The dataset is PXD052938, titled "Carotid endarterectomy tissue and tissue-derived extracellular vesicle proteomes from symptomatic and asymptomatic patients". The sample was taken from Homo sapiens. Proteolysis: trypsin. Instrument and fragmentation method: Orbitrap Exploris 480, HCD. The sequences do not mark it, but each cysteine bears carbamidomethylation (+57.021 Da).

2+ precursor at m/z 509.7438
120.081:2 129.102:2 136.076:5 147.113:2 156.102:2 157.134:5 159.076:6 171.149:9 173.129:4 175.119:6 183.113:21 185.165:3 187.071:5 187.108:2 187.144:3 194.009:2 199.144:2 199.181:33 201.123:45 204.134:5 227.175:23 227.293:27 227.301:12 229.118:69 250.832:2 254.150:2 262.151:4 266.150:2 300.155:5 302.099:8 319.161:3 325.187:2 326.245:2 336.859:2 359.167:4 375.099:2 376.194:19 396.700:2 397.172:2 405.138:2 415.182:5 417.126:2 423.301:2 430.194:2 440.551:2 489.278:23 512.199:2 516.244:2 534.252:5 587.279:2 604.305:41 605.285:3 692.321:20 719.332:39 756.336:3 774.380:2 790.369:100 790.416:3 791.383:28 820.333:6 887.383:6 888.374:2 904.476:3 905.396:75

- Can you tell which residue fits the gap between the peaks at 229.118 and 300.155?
  The interval measures 71.037 and matches alanine (A), residue mass 71.037.

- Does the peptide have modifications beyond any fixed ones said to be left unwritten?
  No, nothing to report.

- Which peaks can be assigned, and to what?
  159.076,internal DA-CO
175.119,y1+
187.071,internal DA
201.123,a2+
229.118,b2+
262.151,y2+
300.155,b3+
302.099,internal DAD
359.167,y3-NH3+
376.194,y3+
397.172,b4-H2O+
415.182,b4+
417.126,internal DADD
430.194,internal DINS
489.278,y4+
512.199,b5-H2O+
587.279,y5-NH3+
604.305,y5+
719.332,y6+
790.369,y7+
887.383,y8-H2O+
888.374,y8-NH3+
905.396,y8+

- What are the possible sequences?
  LDADDINSR - 0.99

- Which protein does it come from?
  Aquaporin-1 (AQP1, P29972), residues 255 to 263.